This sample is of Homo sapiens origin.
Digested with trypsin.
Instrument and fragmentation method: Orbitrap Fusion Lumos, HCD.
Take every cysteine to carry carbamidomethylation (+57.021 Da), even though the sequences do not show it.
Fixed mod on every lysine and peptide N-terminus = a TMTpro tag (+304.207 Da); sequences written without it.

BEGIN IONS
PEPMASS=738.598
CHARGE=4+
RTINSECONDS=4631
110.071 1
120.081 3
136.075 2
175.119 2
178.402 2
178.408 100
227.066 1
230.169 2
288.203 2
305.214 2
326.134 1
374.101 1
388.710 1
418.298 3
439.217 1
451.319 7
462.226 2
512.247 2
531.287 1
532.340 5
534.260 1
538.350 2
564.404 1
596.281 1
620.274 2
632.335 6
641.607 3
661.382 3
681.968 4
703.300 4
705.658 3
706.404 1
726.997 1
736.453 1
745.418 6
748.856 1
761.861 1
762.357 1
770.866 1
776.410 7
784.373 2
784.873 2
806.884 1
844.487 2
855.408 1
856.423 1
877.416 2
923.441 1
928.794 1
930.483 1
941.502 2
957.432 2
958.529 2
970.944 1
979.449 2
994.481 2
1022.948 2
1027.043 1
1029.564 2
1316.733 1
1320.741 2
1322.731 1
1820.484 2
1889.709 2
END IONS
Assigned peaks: y_1 +R at 175.119; y_2 +L at 288.203; y_4 +NE at 531.287; y_5 +T at 632.335; y_6 +L at 745.418; y_7 +V at 844.487; y_8 +N at 958.529; y_9 +A at 1029.564; y_14++ at 770.866; y_18++ at 979.449; b_1 +L at 418.298; b_2 +N at 532.340; b_3 +E at 661.382; b_4 +D at 776.410; b_5 +M(+15.99) at 923.441; b_6 +A at 994.481; y_8-NH3 at 941.502; y_14-H2O++ at 761.861; y_14-NH3++ at 762.357; y_18-NH3++ at 970.944; b_6-CH4SO at 930.483; tag ion at 305.214
Best candidate: LNEDM(+15.99)ACSVAGITSDANVLTNELR and a calcium ion in place of two protons (+37.947 Da), position not fixed by the fragments (prob. 0.90)
Source protein: Proteasome subunit alpha type-4 (PSMA4, P25789) | Species: Homo sapiens | Observed mass: 2950.363 Da